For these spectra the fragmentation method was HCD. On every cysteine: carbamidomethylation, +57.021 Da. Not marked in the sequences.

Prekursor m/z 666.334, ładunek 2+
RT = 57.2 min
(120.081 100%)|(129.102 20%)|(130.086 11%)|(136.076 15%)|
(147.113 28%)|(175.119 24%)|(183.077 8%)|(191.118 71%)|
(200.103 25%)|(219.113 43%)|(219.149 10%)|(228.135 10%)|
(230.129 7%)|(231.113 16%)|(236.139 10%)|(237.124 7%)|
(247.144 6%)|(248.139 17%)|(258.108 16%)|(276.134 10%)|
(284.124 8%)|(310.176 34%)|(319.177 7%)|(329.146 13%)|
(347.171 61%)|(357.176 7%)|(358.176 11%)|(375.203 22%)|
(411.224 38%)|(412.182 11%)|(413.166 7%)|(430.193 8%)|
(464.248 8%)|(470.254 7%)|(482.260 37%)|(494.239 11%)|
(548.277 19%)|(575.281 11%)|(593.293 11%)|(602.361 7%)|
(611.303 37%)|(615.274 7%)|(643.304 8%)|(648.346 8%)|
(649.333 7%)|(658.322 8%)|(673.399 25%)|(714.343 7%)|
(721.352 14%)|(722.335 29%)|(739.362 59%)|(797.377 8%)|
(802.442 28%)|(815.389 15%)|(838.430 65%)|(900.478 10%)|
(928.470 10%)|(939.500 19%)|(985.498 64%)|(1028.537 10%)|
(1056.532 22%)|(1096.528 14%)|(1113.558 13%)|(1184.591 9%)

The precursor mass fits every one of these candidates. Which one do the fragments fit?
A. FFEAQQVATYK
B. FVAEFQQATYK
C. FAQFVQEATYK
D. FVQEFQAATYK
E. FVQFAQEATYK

Selected: C, FAQFVQEATYK. Looking at matched b and y ions, we get 5 for A, 6 for B, 13 for C, 7 for D and 9 for E.

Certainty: very high, 99%
Peaks accounted for: 120.081 = imm. F; 191.118 = a2; 838.430 = y7; 985.498 = y8; 347.171 = b3; 739.362 = y6; 219.113 = b2; 411.224 = y3; 611.303 = y5; 482.260 = y4; 310.176 = y2; 722.335 = y6-NH3; 147.113 = y1; 200.103 = int. AQ; 375.203 = int. QFV; 129.102 = y1-H2O; 548.277 = y9-H2O(2+); 248.139 = int. QF-CO; 258.108 = int. QE; 136.076 = imm. Y; 721.352 = y6-H2O; 1096.528 = y9-NH3; 329.146 = int. QEA; 1113.558 = y9; 130.086 = y1-NH3; 494.239 = b4; 593.293 = y5-H2O; 219.149 = int. FV-CO; 228.135 = int. VQ; 276.134 = int. QF; 1184.591 = y10; 464.248 = y4-H2O; 430.193 = int. QEAT; 357.176 = int. VQE; 319.177 = a3; 247.144 = int. FV